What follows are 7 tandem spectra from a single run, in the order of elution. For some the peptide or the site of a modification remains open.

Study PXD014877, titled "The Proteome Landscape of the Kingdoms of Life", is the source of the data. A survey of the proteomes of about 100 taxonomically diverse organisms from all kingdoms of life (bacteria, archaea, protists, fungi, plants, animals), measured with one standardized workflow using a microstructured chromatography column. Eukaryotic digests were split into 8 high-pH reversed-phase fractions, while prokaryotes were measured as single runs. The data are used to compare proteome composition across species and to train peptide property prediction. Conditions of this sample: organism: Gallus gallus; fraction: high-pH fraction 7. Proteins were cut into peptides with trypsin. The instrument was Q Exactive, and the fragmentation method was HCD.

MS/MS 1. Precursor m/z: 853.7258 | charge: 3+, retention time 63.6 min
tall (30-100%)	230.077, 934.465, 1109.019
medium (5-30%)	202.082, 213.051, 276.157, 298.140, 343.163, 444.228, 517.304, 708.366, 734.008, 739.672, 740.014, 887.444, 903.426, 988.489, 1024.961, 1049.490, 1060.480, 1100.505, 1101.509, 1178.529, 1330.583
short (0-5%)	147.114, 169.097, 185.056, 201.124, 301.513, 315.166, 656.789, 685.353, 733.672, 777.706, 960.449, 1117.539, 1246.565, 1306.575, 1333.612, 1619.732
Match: DNLPAENGETK(cam)SEETPASDAAVEK
Probability: 65%
Also possible: DNLPAENGE(cam)TKSEETPASDAAVEK (confidence 5%)
Neutral mass: 2558.156 Da
What each peak is, taking the likeliest candidate: y1 at 147.11; y2 at 276.16; y5 at 517.30; y9 at 887.44; y9^2+ at 444.23; y10 at 988.49; y11 at 1117.54; y12 at 1246.57; y13 at 1333.61; y17^2+ at 903.43; y18^2+ at 960.45; y19^2+ at 1024.96; y20^2+ at 1060.48; y21^2+ at 1109.02; b2 at 230.08; b3 at 343.16; y11-NH3 at 1100.51; b2-NH3 at 213.05; a2 at 202.08; a3 at 315.17; int. PA at 169.10; int. PAE at 298.14; y11-NH3 M+1 at 1101.51

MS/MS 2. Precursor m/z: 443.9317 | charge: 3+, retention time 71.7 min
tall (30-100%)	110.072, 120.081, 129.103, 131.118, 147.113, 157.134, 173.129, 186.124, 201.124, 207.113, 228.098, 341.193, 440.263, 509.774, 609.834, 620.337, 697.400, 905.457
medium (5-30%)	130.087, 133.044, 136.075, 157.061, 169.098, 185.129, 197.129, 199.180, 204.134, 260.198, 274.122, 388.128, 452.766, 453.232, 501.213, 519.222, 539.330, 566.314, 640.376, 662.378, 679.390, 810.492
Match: QLALVK(cam)TSSAVR
Probability: 40%
Also possible: LVVNIEAAASKSK (confidence 20%)
Neutral mass: 1328.773 Da
What each peak is, taking the likeliest candidate: y6 at 620.34; y8^2+ at 452.77

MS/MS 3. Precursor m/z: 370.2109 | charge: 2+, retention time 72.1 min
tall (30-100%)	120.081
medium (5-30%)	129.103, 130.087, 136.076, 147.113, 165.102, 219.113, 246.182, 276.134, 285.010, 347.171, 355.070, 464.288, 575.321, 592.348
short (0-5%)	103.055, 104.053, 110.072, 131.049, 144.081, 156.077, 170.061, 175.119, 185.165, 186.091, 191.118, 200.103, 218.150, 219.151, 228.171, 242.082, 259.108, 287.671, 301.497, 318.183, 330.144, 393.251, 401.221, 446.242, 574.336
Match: FGAFVAK
Probability: 90%
Chemical formula: C37H54N8O8 | Theoretical neutral mass: 738.4065 Da | Intensity explained: 64% | Neutral mass: 738.407 Da
What each peak is: y1 at 147.11; y2 at 218.15; y4 at 464.29; y6 at 592.35; b3 at 276.13; y1-H2O at 129.10; y1-NH3 at 130.09; y6-NH3 at 575.32; int. AF-CO at 191.12; int. AF at 219.11; int. AFV at 318.18; immonium F at 120.08

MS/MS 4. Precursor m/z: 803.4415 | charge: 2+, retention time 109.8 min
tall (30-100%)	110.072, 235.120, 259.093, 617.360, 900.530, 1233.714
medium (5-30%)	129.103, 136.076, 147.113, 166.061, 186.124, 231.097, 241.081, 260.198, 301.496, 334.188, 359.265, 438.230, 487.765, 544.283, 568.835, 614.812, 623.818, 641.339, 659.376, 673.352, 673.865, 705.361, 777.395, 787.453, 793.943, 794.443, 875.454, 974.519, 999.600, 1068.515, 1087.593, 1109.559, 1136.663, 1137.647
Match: EEIPHVLQYHVLK selected as M+1
Probability: 99%
Chemical formula: C75H117N19O20 | Theoretical neutral mass: 1603.8722 Da | Intensity explained: 79% | Source protein: URB1 ribosome biosis homolog (URB1, A0A8V0Y8Q5) | Neutral mass: 1604.868 Da (M+1 peak)
What each peak is: y1 at 147.11; y2 at 260.20; y3 at 359.27; y6 at 787.45; y7 at 900.53; y8 at 999.60; y9 at 1136.66; y9^2+ at 568.84; y10 at 1233.71; y10^2+ at 617.36; b2 at 259.09; b6 at 705.36; b9 at 1109.56; b10^2+ at 623.82; b11^2+ at 673.35; y1-H2O at 129.10; b2-H2O at 241.08; b10-H2O^2+ at 614.81; a2 at 231.10; prec-H2O^2+ at 793.94; prec-NH3^2+ at 794.44; int. PH at 235.12; int. PHV at 334.19; immonium H at 110.07; immonium Y at 136.08

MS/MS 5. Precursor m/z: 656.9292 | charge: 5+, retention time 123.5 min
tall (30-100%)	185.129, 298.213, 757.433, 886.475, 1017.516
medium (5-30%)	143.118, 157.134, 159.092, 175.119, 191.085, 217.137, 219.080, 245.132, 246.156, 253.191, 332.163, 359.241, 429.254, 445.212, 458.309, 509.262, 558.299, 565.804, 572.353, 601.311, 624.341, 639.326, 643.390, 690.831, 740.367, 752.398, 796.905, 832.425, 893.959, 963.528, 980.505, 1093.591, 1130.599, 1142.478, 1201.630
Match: ASAPGQAHPSLAINDWALVGGHESGTTAAEVHK selected as M+1
Probability: 55%
Neutral mass: 3279.610 Da (M+1 peak)
What each peak is: y14^2+ at 690.83; y15^2+ at 740.37; y16^2+ at 796.91; y17^2+ at 832.43; b11 at 1017.52; b11^2+ at 509.26; b13 at 1201.63; b13^2+ at 601.31; int. LAI at 298.21; immonium W at 159.09

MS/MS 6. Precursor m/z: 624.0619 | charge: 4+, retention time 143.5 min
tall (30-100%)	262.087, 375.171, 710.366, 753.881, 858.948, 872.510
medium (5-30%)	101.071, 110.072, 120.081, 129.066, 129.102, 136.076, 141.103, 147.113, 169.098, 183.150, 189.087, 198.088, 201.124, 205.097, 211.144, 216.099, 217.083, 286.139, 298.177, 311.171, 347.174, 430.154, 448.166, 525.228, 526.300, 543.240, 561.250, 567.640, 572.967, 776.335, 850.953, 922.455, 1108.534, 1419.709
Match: TDGSSLSQPLSPTLWC(cam)HVHLEK selected as M+1
Probability: 90%
Chemical formula: C109H170N30O35S | Theoretical neutral mass: 2491.2166 Da | Intensity explained: 43% | Source protein: Tyrosine-protein kinase BAZ1B (BAZ1B, A0A8V1AMK9) | Neutral mass: 2492.218 Da (M+1 peak)
What each peak is: y1 at 147.11; y4 at 526.30; y7 at 922.46; y8 at 1108.53; y11 at 1419.71; y11^2+ at 710.37; y12^2+ at 753.88; y14^2+ at 858.95; y14^3+ at 572.97; b2 at 217.08; b5 at 448.17; b6 at 561.25; b8 at 776.34; y1-H2O at 129.10; b5-H2O at 430.15; b6-H2O at 543.24; a2 at 189.09; int. SPT at 286.14; int. PLS at 298.18; immonium Q at 101.07; immonium H at 110.07

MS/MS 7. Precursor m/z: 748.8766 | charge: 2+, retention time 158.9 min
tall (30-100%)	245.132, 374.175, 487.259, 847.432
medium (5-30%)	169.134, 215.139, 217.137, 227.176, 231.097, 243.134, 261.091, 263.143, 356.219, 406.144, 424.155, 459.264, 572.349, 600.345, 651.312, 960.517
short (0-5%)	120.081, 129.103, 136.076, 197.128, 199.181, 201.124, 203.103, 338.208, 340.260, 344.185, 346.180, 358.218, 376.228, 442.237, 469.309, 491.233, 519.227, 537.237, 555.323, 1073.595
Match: EFM(ox)ILPVGADNFK
Probability: 85%
Chemical formula: C69H105N15O20S | Theoretical neutral mass: 1495.7381 Da | Intensity explained: 22% | Neutral mass: 1495.739 Da
What each peak is: y6 at 651.31; y8 at 847.43; y9 at 960.52; y10 at 1073.60; b3 at 424.16; b4 at 537.24; y1-H2O at 129.10; b3-H2O at 406.14; b4-H2O at 519.23; immonium F at 120.08